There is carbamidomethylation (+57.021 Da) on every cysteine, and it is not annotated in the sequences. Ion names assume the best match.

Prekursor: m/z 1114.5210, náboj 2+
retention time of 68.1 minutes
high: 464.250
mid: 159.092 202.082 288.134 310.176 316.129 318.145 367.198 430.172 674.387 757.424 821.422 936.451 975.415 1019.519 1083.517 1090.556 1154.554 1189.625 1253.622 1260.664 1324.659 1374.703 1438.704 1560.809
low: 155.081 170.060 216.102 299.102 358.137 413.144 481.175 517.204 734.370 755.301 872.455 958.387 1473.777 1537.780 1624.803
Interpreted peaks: 310.176 = y2 | 367.198 = y3 | 464.250 = y4 | 674.387 = y6 | 821.422 = y7 | 936.451 = y8 | 1083.517 = y9 | 1154.554 = y10 | 1253.622 = y11 | 1324.659 = y12 | 1438.704 = y13 | 1537.780 = y14 | 1624.803 = y15 | 316.129 = b2 | 430.172 = b3 | 517.204 = b4 | 975.415 = b9 | 757.424 = y7-CH4SO | 872.455 = y8-CH4SO | 1019.519 = y9-CH4SO | 1090.556 = y10-CH4SO | 1189.625 = y11-CH4SO | 1260.664 = y12-CH4SO | 1374.703 = y13-CH4SO | 1473.777 = y14-CH4SO | 1560.809 = y15-CH4SO | 413.144 = b3-NH3 | 958.387 = b9-NH3 | 288.134 = a2 | 155.081 = internal PG | 202.082 = internal NS | 318.145 = internal PGY | 481.175 = internal AFDM[Oxidation] | 159.092 = imm(W)
Hits:
1. WENSSSVNAVAFDM[Oxidation]PIPGYK (confidence 0.99)
PTMs: oxidation on M14
Molecular formula: C100H146N24O32S
Calculated mass: 2227.0256 Da
Matched intensity: 94%
Bond coverage: 16 of 19
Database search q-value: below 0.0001
Species: Entamoeba histolytica
Order not fixed by the main ion series: W1-E2, P15-I16, Y19-K20

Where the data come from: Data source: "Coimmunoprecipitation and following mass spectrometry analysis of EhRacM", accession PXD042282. Organism: Entamoeba histolytica HM-1:IMSS. Recorded for this sample: strain: HM-1:IMSS; material: trophozoites; genotype: HA-EhRacM overexpression; treatment: DSP crosslinking; medium: BIS medium; extract: anti-HA co-immunoprecipitation eluate. The peptides come from proteins digested with trypsin. Mass spectrometer: Orbitrap Fusion Lumos.